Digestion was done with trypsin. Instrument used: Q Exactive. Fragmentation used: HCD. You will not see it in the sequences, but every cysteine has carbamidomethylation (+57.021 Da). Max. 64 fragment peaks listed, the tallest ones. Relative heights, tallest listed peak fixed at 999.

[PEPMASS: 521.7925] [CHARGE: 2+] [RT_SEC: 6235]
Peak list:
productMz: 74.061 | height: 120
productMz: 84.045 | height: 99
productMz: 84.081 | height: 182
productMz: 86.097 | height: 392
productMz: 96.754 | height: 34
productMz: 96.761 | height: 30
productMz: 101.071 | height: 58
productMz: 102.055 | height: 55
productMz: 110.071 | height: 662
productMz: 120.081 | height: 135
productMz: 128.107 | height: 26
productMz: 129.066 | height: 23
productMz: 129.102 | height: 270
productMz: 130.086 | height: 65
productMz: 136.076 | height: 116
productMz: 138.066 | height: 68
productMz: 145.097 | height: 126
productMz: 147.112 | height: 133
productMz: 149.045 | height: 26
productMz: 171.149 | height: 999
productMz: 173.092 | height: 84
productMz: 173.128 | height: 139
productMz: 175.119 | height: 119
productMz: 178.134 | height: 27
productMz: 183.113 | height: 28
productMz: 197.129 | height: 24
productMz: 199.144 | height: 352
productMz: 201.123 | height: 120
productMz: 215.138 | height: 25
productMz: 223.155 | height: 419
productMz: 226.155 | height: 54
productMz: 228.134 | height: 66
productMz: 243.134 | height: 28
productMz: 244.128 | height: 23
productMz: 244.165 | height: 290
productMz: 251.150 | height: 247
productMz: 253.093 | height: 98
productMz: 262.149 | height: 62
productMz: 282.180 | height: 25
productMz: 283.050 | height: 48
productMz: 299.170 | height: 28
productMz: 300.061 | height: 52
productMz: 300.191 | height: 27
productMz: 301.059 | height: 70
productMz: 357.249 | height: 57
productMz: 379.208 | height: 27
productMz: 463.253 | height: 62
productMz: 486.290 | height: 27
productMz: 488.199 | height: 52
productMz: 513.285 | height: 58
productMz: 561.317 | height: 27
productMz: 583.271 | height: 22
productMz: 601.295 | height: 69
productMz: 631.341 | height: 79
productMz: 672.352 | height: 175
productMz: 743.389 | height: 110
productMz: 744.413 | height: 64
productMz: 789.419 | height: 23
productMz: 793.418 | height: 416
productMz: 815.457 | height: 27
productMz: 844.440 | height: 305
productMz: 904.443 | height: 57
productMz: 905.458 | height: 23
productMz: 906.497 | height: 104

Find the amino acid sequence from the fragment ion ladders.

The precursor sits at m/z 521.7925 with charge 2+, so the neutral mass is 1041.570 Da.

y series, reading in from the C-terminus, initial value water plus a proton (19.018):
y1 147.112: +128.094 = K
y2 244.165: +97.053 = P
y3 357.249: +113.084 = L/I
y4 486.290: +129.041 = E
y 672.352: +186.062 = a gap that could be W, or A + D, or E + G
y 743.389: +71.037 = A
y 844.440: +101.051 = T
Subtract the last y ion from the whole peptide (MH+): 198.14 = tentatively V + V

Starting from a proton (1.007), the b series reads from the N-terminus:
b2 199.144: +198.137 = tentatively V + V
b3 300.191: +101.047 = T

These singly charged ions give only part of the sequence: <gap 198.137>TA<gap 186.062>ELPK. L is written for L/I.

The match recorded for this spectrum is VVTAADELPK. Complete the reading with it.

198.137 Da is VV, whose residues add up to 198.137.
186.062 Da is AD, whose residues add up to 186.064.
Whole peptide: calculated 1041.571 Da, measured 1041.570.

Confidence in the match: high
Interpreted peaks: imm(T) (74.061), imm(E-H2O) (84.045), imm(K-NH3) (84.081), imm(L/I) (86.097), imm(E) (102.055), y1-H2O (129.102), y1-NH3 (130.086), y1 (147.112), a2 (171.149), b2 (199.144), y2-H2O (226.155), internal TAA (244.128), y2 (244.165), b3-H2O (282.180), b3 (300.191), y3 (357.249), y9-H2O++ (463.253), y4 (486.290), y6 (672.352), y7 (743.389), y8 (844.440)